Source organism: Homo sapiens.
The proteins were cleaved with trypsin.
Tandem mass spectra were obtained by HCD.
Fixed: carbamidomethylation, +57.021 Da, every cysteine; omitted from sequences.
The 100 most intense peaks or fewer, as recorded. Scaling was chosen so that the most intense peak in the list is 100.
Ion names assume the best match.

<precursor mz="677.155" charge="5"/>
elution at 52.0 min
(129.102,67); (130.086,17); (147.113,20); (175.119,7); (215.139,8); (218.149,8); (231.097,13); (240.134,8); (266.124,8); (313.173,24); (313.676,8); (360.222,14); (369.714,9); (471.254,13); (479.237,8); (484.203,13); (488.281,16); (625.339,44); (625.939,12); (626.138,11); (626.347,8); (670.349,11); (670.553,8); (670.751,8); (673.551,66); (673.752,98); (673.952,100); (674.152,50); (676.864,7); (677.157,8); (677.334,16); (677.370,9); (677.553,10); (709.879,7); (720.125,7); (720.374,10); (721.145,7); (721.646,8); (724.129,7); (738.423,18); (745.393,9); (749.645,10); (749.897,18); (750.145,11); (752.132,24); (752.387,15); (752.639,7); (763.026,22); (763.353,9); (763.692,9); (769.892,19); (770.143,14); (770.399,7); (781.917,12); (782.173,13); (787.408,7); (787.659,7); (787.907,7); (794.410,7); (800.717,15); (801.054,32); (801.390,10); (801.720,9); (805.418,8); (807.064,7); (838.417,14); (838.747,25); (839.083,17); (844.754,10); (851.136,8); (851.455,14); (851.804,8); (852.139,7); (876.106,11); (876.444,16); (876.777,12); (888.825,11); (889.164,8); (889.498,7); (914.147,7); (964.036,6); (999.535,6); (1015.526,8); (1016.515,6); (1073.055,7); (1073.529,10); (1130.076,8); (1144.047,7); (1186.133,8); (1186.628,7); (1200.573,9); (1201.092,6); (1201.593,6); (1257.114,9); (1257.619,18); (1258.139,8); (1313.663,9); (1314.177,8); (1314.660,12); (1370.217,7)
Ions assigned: y(1)-H2O at 129.102, y(1)-NH3 at 130.086, y(1) at 147.113, y(2) at 218.149, a(2) at 231.097, y(6)^2 at 313.173, y(6)^2 isotope at 313.676, y(4) at 360.222, y(7)^2 at 369.714, y(5)-NH3 at 471.254, b(4)-H2O at 484.203, y(5) at 488.281, y(6) at 625.339, y(6) isotope at 626.347, parent-H2O^5 at 673.551, parent-NH3^5 at 673.752, parent-NH3^5 isotope at 673.952, parent-NH3^5 2nd isotope at 674.152, parent^5 at 677.157, y(7) at 738.423, y(23)^3 at 851.136, y(24)^3 at 888.825, y(24)^3 isotope at 889.164, y(24)^3 2nd isotope at 889.498, b(21)-H2O^2 at 1200.573, b(22)-H2O^2 at 1257.114, b(22)-NH3^2 at 1257.619, b(23)-H2O^2 at 1313.663
Assignment: EEKDSEITSTRDELLSARDEILLLHQAAAK, 90%
Monoisotopic mass: 3380.7423 Da
Share of listed intensity explained: 48%
Bond coverage: 8 of 29
Source protein: Sarcolemmal membrane-associated protein (SLMAP, Q14BN4)
Location: 564-593
Species: Homo sapiens
Measured neutral mass: 3380.739 Da